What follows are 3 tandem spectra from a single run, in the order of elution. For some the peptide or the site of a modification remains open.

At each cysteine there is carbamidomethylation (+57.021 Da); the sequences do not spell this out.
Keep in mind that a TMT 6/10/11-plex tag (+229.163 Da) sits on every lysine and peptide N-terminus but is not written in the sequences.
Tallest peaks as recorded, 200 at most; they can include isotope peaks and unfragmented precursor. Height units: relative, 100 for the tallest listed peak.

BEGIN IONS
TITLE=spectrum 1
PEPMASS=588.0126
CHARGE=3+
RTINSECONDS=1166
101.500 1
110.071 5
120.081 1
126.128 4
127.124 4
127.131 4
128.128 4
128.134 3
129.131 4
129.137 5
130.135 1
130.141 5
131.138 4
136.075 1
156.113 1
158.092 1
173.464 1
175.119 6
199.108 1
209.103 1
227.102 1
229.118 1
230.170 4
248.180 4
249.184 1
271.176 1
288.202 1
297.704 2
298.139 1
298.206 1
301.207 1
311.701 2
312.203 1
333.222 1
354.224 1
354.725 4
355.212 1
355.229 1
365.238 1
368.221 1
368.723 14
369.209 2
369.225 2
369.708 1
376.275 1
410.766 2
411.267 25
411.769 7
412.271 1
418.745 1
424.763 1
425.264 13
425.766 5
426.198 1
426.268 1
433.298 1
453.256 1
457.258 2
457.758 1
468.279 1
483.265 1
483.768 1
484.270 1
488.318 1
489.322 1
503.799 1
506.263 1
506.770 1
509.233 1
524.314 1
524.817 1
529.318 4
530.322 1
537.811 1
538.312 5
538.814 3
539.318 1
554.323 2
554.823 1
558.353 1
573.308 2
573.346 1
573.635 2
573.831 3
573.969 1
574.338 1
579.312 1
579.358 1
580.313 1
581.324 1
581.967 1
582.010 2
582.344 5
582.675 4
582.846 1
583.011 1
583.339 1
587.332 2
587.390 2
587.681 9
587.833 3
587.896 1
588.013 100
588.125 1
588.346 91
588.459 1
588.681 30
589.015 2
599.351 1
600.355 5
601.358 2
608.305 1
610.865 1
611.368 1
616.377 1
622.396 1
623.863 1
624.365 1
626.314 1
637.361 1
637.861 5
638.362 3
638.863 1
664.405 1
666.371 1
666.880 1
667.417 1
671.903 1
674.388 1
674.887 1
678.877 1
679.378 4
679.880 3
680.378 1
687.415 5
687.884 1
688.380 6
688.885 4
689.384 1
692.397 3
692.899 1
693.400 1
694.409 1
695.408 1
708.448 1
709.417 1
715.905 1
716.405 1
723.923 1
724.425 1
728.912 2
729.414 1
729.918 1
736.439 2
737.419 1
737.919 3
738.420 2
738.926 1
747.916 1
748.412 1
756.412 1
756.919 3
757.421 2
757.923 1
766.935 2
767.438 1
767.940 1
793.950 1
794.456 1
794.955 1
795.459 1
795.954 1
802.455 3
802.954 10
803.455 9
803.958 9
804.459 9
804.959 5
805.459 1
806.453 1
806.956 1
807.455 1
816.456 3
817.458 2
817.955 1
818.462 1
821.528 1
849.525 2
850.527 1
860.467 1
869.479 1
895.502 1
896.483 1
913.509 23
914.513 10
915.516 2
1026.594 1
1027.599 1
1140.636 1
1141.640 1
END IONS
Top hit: unknown

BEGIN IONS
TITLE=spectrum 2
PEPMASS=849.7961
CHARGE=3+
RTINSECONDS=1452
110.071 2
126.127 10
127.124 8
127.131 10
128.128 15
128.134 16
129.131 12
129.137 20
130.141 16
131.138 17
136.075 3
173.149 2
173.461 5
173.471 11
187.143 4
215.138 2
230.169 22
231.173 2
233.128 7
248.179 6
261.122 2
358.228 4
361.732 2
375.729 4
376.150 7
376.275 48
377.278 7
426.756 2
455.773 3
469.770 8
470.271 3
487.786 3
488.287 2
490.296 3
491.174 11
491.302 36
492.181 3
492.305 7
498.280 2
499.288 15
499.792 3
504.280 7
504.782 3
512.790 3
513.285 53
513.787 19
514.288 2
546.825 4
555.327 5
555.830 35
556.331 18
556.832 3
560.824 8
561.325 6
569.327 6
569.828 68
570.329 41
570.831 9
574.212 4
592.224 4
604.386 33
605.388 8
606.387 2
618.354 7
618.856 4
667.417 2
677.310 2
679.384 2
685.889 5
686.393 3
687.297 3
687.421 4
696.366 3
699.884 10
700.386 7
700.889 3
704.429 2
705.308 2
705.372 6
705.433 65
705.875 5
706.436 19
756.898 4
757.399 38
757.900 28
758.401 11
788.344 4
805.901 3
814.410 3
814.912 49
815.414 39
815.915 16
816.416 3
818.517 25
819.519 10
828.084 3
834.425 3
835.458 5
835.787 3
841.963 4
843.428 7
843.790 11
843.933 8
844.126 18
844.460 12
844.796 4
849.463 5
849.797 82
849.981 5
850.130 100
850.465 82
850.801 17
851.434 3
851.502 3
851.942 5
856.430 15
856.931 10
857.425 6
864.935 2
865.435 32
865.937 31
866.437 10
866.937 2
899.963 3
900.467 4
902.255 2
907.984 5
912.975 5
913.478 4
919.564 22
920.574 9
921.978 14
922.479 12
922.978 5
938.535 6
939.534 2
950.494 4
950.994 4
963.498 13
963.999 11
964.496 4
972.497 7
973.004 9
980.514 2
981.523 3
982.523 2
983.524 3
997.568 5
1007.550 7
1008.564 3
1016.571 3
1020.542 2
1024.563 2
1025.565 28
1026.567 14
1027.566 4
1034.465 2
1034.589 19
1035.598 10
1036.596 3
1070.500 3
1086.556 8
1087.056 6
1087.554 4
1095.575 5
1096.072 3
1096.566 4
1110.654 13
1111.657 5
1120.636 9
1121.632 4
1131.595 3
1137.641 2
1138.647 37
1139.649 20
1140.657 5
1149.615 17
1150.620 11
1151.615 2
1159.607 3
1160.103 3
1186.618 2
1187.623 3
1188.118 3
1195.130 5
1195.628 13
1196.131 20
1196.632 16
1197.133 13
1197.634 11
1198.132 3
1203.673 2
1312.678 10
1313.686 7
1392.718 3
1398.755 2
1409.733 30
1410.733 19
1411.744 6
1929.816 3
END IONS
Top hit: unassigned

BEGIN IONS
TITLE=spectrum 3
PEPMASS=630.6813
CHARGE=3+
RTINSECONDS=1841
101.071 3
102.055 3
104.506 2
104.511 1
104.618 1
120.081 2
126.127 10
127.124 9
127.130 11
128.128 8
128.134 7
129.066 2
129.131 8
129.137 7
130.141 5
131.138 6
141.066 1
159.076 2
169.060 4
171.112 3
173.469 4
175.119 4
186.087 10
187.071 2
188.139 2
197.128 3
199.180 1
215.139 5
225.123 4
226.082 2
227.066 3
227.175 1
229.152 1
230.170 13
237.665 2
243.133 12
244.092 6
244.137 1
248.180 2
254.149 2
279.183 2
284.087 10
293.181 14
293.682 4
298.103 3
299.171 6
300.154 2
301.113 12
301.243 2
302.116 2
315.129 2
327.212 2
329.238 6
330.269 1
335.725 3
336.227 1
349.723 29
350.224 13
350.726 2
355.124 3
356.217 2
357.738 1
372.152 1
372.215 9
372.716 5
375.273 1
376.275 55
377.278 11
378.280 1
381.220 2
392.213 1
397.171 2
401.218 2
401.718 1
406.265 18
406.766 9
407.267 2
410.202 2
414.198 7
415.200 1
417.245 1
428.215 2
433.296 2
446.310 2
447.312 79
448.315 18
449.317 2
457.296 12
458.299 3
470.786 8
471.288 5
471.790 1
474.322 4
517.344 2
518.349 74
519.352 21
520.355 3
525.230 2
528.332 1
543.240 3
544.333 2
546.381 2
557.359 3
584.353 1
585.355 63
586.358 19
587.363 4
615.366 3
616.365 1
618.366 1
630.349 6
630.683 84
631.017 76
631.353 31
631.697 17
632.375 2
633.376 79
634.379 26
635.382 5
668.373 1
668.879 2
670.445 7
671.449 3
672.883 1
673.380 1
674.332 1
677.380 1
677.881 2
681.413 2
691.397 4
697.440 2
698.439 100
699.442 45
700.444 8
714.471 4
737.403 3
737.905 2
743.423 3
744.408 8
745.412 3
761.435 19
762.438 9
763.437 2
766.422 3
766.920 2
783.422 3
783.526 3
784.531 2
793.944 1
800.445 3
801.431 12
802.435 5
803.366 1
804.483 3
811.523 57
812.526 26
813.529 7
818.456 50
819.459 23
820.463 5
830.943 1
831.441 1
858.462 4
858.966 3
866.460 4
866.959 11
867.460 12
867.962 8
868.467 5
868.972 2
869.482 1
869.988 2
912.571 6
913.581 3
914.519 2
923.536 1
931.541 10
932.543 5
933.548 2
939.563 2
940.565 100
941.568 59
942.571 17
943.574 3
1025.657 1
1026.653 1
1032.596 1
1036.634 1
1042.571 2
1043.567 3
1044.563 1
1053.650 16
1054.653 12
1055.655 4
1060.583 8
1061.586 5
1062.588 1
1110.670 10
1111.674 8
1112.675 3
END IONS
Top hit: no peptide assigned

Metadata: Source organism: Thermochaetoides thermophila. Experimental condition: strain: CGMCC 3.17990; material: mycelium; medium: CCM medium; time: 3 days growth; temperature: 30, 50 and 55 °C mixed in one TMT set; fraction: 6. The proteins were cleaved with trypsin. Fragmentation: HCD; instrument: Q Exactive Plus.